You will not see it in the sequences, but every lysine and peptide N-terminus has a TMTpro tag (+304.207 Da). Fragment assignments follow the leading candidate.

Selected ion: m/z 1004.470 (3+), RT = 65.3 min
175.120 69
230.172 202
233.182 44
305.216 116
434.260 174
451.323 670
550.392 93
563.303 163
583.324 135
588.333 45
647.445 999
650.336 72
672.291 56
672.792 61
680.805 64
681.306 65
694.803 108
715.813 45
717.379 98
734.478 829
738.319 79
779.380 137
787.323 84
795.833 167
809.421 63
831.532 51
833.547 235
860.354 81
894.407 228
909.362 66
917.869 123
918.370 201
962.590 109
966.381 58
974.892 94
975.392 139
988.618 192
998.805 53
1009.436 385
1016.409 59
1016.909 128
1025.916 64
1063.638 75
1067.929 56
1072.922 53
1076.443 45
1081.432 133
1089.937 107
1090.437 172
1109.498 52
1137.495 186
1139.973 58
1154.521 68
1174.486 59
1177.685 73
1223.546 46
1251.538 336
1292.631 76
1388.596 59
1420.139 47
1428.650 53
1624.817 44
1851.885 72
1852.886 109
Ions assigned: {"305.216": "intact tag", "434.260": "b1+", "451.323": "y1+", "550.392": "y2+", "563.303": "b2+", "647.445": "y3+", "650.336": "b3+", "694.803": "b9++", "734.478": "y4+", "738.319": "b10++", "779.380": "b4+", "787.323": "b11-NH3++", "795.833": "b11++", "833.547": "y5+", "860.354": "b12++", "894.407": "b5+", "909.362": "b13-NH3++", "917.869": "b13++", "918.370": "b13++ iso1", "962.590": "y6+", "966.381": "b14-NH3++", "974.892": "b14++", "975.392": "b14++ iso1", "998.805": "p-NH3+++", "1009.436": "b6+", "1016.409": "b15-H2O++", "1016.909": "b15-NH3++", "1063.638": "y7+", "1081.432": "b16-NH3++", "1089.937": "b16++", "1090.437": "b16++ iso1", "1109.498": "a7+", "1137.495": "b7+", "1177.685": "y8+", "1223.546": "a8+", "1251.538": "b8+", "1388.596": "b9+"}
Possible sequences:
#1 EESEDDQNHSDEDNTEVSPVK	confident
PTMs: only the fixed ones
Molecular formula: C110[13C]14H193N29[15N]4O53
Monoisotopic mass: 3010.3773 Da
Share of listed intensity explained: 78%
Bonds covered: 20 of 20
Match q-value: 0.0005
Protein match: Ras-specific guanine nucleotide-releasing factor 1 (Rasgrf1, P27671)
Protein positions: 828-848
Taxon: Mus musculus
Neutral mass: 3010.388 Da

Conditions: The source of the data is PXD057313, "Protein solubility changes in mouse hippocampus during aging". organism=Mus musculus. The sample: run type: fraction series; material: hippocampus; fraction: 9. Proteins were subjected to digestion with trypsin. Instrument and fragmentation method: Orbitrap Exploris 480, HCD.